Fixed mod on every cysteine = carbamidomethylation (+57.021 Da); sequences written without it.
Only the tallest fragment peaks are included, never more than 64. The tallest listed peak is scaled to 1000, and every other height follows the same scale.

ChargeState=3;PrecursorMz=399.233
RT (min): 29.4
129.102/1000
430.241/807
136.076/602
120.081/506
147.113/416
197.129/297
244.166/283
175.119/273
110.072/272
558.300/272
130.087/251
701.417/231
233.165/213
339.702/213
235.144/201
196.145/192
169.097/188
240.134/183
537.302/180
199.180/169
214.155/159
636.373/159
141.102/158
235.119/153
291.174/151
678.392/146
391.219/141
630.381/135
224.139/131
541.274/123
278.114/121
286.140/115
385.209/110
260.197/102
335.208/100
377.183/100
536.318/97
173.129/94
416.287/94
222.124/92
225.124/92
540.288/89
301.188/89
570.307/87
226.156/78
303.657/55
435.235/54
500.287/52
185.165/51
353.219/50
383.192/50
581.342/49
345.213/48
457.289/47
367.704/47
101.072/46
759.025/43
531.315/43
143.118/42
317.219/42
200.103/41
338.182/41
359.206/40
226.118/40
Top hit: EKLFPHVTPK
Confidence: firm
Chemical formula: C57H90N14O14; Theoretical neutral mass: 1194.6761 Da; Share of listed intensity explained: 36%; Bond coverage: 5 of 9; From protein: Ceramide transfer protein (CERT1, Q9Y5P4); Measured neutral mass: 1194.677 Da; Order not fixed by the main ion series: E1-F4, H6-V7
Identified fragments:
129.102/1000 <y1-H2O>
430.241/807 <none>
136.076/602 <none>
120.081/506 <F immonium>
147.113/416 <y1>
197.129/297 <none>
244.166/283 <y2>
175.119/273 <none>
110.072/272 <H immonium>
558.300/272 <none>
130.087/251 <y1-NH3>
701.417/231 <none>
233.165/213 <none>
339.702/213 <y6²⁺>
235.144/201 <none>
196.145/192 <none>
169.097/188 <none>
240.134/183 <b2-H2O>
537.302/180 <none>
199.180/169 <none>
214.155/159 <none>
636.373/159 <none>
141.102/158 <none>
235.119/153 <none>
291.174/151 <y5²⁺>
678.392/146 <y6>
391.219/141 <none>
630.381/135 <none>
224.139/131 <none>
541.274/123 <none>
278.114/121 <none>
286.140/115 <none>
385.209/110 <none>
260.197/102 <none>
335.208/100 <none>
377.183/100 <none>
536.318/97 <none>
173.129/94 <none>
416.287/94 <none>
222.124/92 <none>
225.124/92 <none>
540.288/89 <none>
301.188/89 <none>
570.307/87 <none>
226.156/78 <y2-H2O>
303.657/55 <none>
435.235/54 <int PHVT>
500.287/52 <b4-H2O>
185.165/51 <none>
353.219/50 <b3-H2O>
383.192/50 <none>
581.342/49 <y5>
345.213/48 <y3>
457.289/47 <none>
367.704/47 <b6-H2O²⁺>
101.072/46 <none>
759.025/43 <none>
531.315/43 <none>
143.118/42 <none>
317.219/42 <none>
200.103/41 <none>
338.182/41 <int HVT>
359.206/40 <none>
226.118/40 <none>

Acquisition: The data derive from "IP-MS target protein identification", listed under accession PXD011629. Sample details: material: SDS-PAGE gel band of immunoprecipitate; treatment: immunoprecipitation with monoclonal antibody; extract: antibody pull-down, in-gel digest. Protease for the digest: trypsin. Tandem mass spectra were obtained by HCD.